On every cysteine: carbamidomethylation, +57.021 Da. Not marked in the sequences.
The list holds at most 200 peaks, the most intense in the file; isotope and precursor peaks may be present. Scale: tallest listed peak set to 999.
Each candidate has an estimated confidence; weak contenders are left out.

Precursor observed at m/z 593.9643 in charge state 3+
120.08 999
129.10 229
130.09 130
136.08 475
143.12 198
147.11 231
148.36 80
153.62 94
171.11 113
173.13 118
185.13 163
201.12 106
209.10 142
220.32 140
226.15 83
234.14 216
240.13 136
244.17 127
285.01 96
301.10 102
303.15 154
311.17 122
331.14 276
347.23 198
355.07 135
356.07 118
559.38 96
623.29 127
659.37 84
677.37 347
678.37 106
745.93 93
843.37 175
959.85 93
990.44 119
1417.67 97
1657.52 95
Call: KMESFYGFLCGILSK
How sure: 0.99
Other candidates: -
PTMs: only the fixed ones
Molecular formula: C82H126N18O22S2
Calculated mass: 1778.8736 Da
Mass error: -1.4 ppm
Share of listed intensity explained: 65%
Bond coverage: 7 of 14
Observed mass: 1778.871 Da
Marked peaks: 120.08 [F immonium], 129.10 [y(1)-18], 130.09 [y(1)-17], 136.08 [Y immonium], 143.12 [int(GI-28)], 147.11 [y(1)], 171.11 [int(GI)], 173.13 [int(LS-28)], 201.12 [int(LS)], 234.14 [y(2)], 331.14 [int(LCG)], 347.23 [y(3)], 623.29 [b(5)], 677.37 [y(6)], 678.37 [y(6) M+1], 843.37 [b(7)], 990.44 [b(8)]

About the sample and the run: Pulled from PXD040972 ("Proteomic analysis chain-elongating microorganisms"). Experimental condition: organism: Clostridium kluyveri-dominated enrichment culture; material: cell pellet; medium: mineral medium. Digestion enzyme: trypsin. The peptide ions were fragmented by HCD; the mass spectrometer was Q Exactive.